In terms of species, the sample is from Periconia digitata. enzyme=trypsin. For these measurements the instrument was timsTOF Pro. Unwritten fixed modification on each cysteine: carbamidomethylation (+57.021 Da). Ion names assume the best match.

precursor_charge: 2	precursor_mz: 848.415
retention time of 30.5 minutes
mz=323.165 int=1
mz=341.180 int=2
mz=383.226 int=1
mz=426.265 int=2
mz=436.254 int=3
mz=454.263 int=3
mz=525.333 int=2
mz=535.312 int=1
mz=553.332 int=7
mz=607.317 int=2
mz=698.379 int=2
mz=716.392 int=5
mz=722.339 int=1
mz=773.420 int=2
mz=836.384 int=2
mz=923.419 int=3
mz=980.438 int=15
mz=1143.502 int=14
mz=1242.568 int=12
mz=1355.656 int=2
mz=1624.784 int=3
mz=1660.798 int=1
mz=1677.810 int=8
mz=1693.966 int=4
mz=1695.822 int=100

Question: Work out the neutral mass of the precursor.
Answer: Mass (neutral) 1694.815 Da, computed as (m/z − 1.00728) × 2.

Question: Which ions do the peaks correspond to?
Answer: 607.317 -> y5 | 722.339 -> y6 | 836.384 -> y7 | 923.419 -> y8 | 980.438 -> y9 | 1143.502 -> y10 | 1242.568 -> y11 | 1355.656 -> y12 | 1624.784 -> y15 | 341.180 -> b4 | 454.263 -> b5 | 553.332 -> b6 | 716.392 -> b7 | 773.420 -> b8 | 436.254 -> b5-H2O | 698.379 -> b7-H2O | 525.333 -> a6 | 1695.822 -> precursor | 383.226 -> internal PATI

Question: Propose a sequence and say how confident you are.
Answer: APATIVYGSNDLGFDR, probability 99%

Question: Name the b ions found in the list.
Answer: b4, b5, b6, b7 and b8.

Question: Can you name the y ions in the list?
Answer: y5, y6, y7, y8, y9, y10, y11, y12 and y15.

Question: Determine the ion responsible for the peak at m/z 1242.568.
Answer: The ion y11 gives the peak at m/z 1242.568; it corresponds to the last 11 residues (VYGSNDLGFDR), charge 1+.

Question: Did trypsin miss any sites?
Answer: No site was missed.